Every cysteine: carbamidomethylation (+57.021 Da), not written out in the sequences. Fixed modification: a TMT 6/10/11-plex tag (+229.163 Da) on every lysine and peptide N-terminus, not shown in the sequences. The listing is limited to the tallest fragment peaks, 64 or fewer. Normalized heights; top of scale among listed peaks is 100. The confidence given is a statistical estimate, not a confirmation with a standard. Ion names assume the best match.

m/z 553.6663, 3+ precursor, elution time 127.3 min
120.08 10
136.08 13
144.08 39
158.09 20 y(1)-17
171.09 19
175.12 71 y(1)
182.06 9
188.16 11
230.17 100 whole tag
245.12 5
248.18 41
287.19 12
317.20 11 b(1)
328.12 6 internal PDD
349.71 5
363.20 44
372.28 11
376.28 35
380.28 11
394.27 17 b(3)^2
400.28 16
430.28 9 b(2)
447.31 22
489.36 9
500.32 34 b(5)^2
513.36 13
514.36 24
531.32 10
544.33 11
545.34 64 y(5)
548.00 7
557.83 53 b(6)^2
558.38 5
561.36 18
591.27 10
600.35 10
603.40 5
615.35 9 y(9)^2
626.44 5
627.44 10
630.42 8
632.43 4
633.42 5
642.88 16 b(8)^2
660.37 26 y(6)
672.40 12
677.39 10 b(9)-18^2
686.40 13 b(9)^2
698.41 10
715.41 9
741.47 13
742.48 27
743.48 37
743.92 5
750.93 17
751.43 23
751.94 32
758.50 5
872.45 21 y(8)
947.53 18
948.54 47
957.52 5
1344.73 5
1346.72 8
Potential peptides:
#1 SLKPDDLGSLR	high, 99%
Modified residues: only the fixed ones | Formula: C67[13C]8H129N17[15N]2O22 | Monoisotopic mass: 1657.9769 Da | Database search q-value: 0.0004 | From protein: Ras GTPase-activating protein 3 (RASA3, Q14644) | Organism: Homo sapiens | Stretches of unproven order: P4-D5, L7-G8
Another precursor seems to contribute: GLLLDTSR, charge 2, m/z 552.33; its peaks: y(3) (363.20), b(2) (400.28), b(3) (513.36), b(4) (626.44), b(5) (741.47)

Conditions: Origin (species): Homo sapiens. Proteins were subjected to digestion with trypsin. MS instrument: Q Exactive | fragmentation: HCD.